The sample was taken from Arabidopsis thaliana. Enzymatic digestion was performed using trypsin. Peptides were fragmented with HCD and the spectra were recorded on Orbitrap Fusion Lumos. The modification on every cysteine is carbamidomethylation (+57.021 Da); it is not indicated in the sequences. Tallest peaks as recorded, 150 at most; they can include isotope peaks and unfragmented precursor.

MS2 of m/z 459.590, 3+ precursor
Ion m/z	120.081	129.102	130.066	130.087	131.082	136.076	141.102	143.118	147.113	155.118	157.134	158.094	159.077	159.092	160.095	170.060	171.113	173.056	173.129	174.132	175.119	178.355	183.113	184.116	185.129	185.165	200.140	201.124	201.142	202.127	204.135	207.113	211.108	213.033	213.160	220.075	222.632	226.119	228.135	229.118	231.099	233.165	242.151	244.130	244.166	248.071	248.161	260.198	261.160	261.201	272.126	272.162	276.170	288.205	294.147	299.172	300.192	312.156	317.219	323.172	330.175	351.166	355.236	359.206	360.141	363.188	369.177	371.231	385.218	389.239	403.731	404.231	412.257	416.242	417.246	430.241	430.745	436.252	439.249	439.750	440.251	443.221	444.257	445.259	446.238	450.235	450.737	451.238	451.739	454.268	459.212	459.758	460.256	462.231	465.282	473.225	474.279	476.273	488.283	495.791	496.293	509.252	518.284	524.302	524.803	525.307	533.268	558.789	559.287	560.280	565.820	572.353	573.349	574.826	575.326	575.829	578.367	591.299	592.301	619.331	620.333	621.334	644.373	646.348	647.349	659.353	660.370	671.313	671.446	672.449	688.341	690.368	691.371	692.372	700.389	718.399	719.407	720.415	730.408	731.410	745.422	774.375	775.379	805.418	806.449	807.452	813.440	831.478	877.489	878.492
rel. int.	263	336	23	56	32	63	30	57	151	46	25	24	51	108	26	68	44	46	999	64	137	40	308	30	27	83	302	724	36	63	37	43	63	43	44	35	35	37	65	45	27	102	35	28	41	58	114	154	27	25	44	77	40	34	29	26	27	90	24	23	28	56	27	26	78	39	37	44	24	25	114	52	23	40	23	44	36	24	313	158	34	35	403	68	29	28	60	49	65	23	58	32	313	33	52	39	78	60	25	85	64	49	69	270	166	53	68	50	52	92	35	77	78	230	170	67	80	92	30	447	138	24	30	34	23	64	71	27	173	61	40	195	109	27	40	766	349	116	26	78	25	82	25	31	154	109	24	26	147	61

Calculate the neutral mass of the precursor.
1375.748 Da, from (m/z − 1.00728) × 3.

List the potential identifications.
1. EVTGIASFKPATR	99%

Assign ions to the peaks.
y_1 (175.119), y_2 (276.170), y_4 (444.257), y_4^2 (222.632), y_5 (572.353), y_7 (806.449), y_7^2 (403.731), y_8 (877.489), y_8^2 (439.249), y_9^2 (495.791), y_10^2 (524.302), y_11^2 (574.826), b_2 (229.118), b_8 (805.418), y_1-17 (158.094), y_3-17 (330.175), y_8-18^2 (430.241), y_11-18^2 (565.820), b_2-18 (211.108), b_3-18 (312.156), b_4-18 (369.177), a_2 (201.124), internal GIA (242.151), internal TGI (272.162), internal VTGI (371.231), internal SFKP (460.256), immonium F (120.081), a_2 13C (202.127), y_7^2 13C (404.231), y_8-18^2 13C (430.745), y_8^2 13C (439.750), y_8^2 13C2 (440.251), y_4 13C (445.259), y_9^2 13C (496.293), y_10^2 13C (524.803), y_10^2 13C2 (525.307), y_11^2 13C (575.326), y_11^2 13C2 (575.829), y_7 13C (807.452), y_8 13C (878.492)
Probable second peptide in the scan: SLVTEELK [z=2] - y_1 (147.113), y_2 (260.198), b_3 (300.192), y_3 (389.239), y_4 (518.284), y_5 (619.331), y_6 (718.399)